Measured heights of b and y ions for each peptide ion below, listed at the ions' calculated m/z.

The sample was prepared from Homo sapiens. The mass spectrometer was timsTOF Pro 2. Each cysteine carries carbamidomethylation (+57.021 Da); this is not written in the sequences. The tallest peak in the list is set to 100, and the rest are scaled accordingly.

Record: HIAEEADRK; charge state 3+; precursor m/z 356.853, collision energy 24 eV
251.150 (32) (b2)
303.214 (12) (y2)
322.187 (35) (b3)
374.185 (41) (y6 2+)
418.241 (67) (y3)
451.230 (60) (b4)
461.723 (100) (b8 2+)
489.278 (80) (y4)
580.273 (14) (b5)
618.321 (40) (y5)
651.310 (37) (b6)
747.363 (13) (y6)
766.337 (12) (b7)
818.400 (11) (y7)

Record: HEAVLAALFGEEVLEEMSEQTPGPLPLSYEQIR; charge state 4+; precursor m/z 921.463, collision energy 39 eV
403.232 (86) (b8 2+)
437.214 (89) (b4)
476.766 (33) (b9 2+)
503.272 (100) (y8 2+)
505.277 (51) (b10 2+)
545.304 (88) (y4)
550.298 (26) (b5)
559.814 (81) (y9 2+)
569.798 (13) (b11 2+)
608.340 (28) (y10 2+)
621.336 (82) (b6)
634.320 (53) (b12 2+)
683.854 (52) (b13 2+)
685.377 (40) (y12 2+)
692.373 (48) (b7)
708.367 (29) (y5)
735.901 (15) (y13 2+)
740.396 (24) (b14 2+)
795.400 (39) (y6)
804.917 (13) (b15 2+)
805.457 (27) (b8)
908.484 (33) (y7)
934.959 (60) (b17 2+)
952.525 (56) (b9)
1005.536 (51) (y8)
1009.547 (28) (b10)
1157.549 (29) (b21 2+)
1159.073 (64) (y20 2+)
1215.673 (82) (y10)
1267.632 (61) (b12)
1366.700 (15) (b13)
1369.747 (28) (y12)
1470.795 (12) (y13)
1608.827 (26) (b15)

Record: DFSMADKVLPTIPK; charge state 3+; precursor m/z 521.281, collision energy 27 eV
244.166 (88) (y2)
263.103 (40) (b2)
350.135 (100) (b3)
448.302 (47) (y8 2+)
541.334 (83) (y10 2+)
555.350 (47) (y5)
650.371 (67) (y12 2+)
668.434 (17) (y6)
767.503 (42) (y7)
894.403 (17) (b8)

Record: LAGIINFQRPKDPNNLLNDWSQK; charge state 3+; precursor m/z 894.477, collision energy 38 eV
242.150 (34) (b3)
355.234 (98) (b4)
362.203 (16) (y3)
468.318 (58) (b5)
548.283 (56) (y4)
664.833 (92) (y11 2+)
677.385 (16) (b12 2+)
725.912 (47) (b13 2+)
777.353 (57) (y6)
782.933 (36) (b14 2+)
839.955 (53) (b15 2+)
857.488 (13) (b8)
890.437 (12) (y7)
896.497 (27) (b16 2+)
912.971 (100) (y15 2+)
977.000 (76) (y16 2+)
1013.589 (47) (b9)
1050.535 (50) (y17 2+)
1067.574 (52) (b19 2+)
1107.556 (13) (y18 2+)
1117.564 (42) (y9)
1164.098 (26) (y19 2+)
1238.737 (45) (b11)
1249.151 (71) (y21 2+)
1268.159 (59) (b22 2+)
1284.670 (41) (y22 2+)
1328.659 (33) (y11)
1353.764 (42) (b12)

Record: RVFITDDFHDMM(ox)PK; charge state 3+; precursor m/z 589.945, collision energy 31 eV
244.166 (52) (y2)
309.192 (10) (b5 2+)
387.667 (100) (y6 2+)
403.245 (50) (b3)
424.219 (52) (b7 2+)
461.202 (22) (y7 2+)
516.329 (26) (b4)
522.241 (21) (y4)
566.283 (21) (b9 2+)
617.377 (59) (b5)
623.796 (58) (b10 2+)
637.268 (40) (y5)
683.294 (9) (y11 2+)
689.316 (60) (b11 2+)
732.404 (34) (b6)
762.834 (9) (b12 2+)
774.327 (37) (y6)
847.431 (44) (b7)
994.499 (36) (b8)

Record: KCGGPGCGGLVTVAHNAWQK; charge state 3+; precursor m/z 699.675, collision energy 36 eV
289.133 (36) (b2)
392.198 (100) (y6 2+)
403.176 (16) (b4)
416.165 (97) (b9 2+)
461.251 (32) (y3)
472.707 (35) (b10 2+)
477.251 (77) (y8 2+)
522.242 (74) (b11 2+)
527.775 (40) (y9 2+)
532.288 (71) (y4)
557.250 (83) (b6)
572.766 (42) (b12 2+)
577.309 (49) (y10 2+)
633.851 (27) (y11 2+)
646.331 (51) (y5)
770.888 (12) (y14 2+)
783.369 (55) (b16 2+)
783.390 (52) (y6)
818.888 (97) (b17 2+)
831.324 (79) (b9)
854.427 (43) (y7)
904.947 (49) (y18 2+)
911.927 (26) (b18 2+)
944.408 (83) (b10)
953.495 (51) (y8)
1043.476 (40) (b11)
1054.543 (69) (y9)
1144.524 (60) (b12)
1153.611 (26) (y10)
1243.592 (44) (b13)
1314.629 (26) (b14)

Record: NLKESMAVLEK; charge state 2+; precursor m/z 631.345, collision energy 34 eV
276.155 (45) (y2)
356.229 (87) (b3)
389.239 (79) (y3)
485.272 (60) (b4)
488.308 (77) (y4)
559.345 (66) (y5)
572.304 (39) (b5)
690.385 (94) (y6)
774.381 (81) (b7)
777.417 (74) (y7)
873.450 (100) (b8)
906.460 (65) (y8)
1034.555 (16) (y9)
1115.577 (53) (b10)

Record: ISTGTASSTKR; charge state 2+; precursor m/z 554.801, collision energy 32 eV
491.294 (37) (y4)
578.326 (85) (y5)
649.363 (100) (y6)
750.410 (34) (y7)
807.432 (49) (y8)
908.480 (34) (y9)
995.512 (22) (y10)

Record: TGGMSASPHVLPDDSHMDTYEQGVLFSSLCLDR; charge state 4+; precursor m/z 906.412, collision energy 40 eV
290.146 (11) (y2)
403.230 (58) (y3)
413.679 (28) (b9 2+)
499.242 (74) (y8 2+)
555.784 (75) (y9 2+)
563.261 (57) (y4)
568.282 (24) (b12 2+)
592.240 (68) (b7)
605.318 (70) (y10 2+)
676.345 (83) (y5)
683.309 (48) (b14 2+)
763.377 (13) (y6)
826.351 (12) (b9)
850.409 (70) (y7)
925.420 (25) (b10)
968.912 (72) (b19 2+)
997.477 (57) (y8)
1038.504 (23) (b11)
1050.443 (45) (b20 2+)
1110.561 (48) (y9)
1114.965 (80) (b21 2+)
1135.556 (39) (b12)
1178.994 (56) (b22 2+)
1207.505 (39) (b23 2+)
1209.630 (11) (y10)
1244.541 (100) (y21 2+)
1257.039 (46) (b24 2+)
1266.651 (49) (y11)
1313.581 (44) (b25 2+)
1394.710 (60) (y12)

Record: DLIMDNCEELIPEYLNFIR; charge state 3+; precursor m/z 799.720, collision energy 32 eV
526.282 (54) (y8 2+)
582.824 (78) (y9 2+)
662.398 (14) (y5)
825.462 (14) (y6)
1051.557 (57) (y8)
1233.513 (42) (b10)
1346.597 (100) (b11)

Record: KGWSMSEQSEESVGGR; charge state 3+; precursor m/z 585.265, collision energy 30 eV
289.162 (45) (y3)
372.203 (17) (b3)
388.230 (20) (y4)
410.693 (49) (y8 2+)
467.708 (47) (b8 2+)
475.262 (100) (y5)
590.276 (61) (b5)
604.305 (64) (y6)
677.308 (38) (b6)
733.348 (35) (y7)
790.338 (36) (b15 2+)
806.350 (27) (b7)
820.380 (54) (y8)
934.409 (9) (b8)
948.438 (17) (y9)
1021.441 (25) (b9)
1279.526 (35) (b11)

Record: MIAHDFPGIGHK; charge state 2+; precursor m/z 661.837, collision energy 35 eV
245.132 (30) (b2)
341.193 (45) (y3)
453.228 (11) (b4)
568.255 (56) (b5)
608.352 (57) (y6)
715.323 (65) (b6)
755.420 (62) (y7)
870.447 (46) (y8)
982.482 (100) (b9)
1007.506 (10) (y9)
1039.503 (64) (b10)
1078.543 (21) (y10)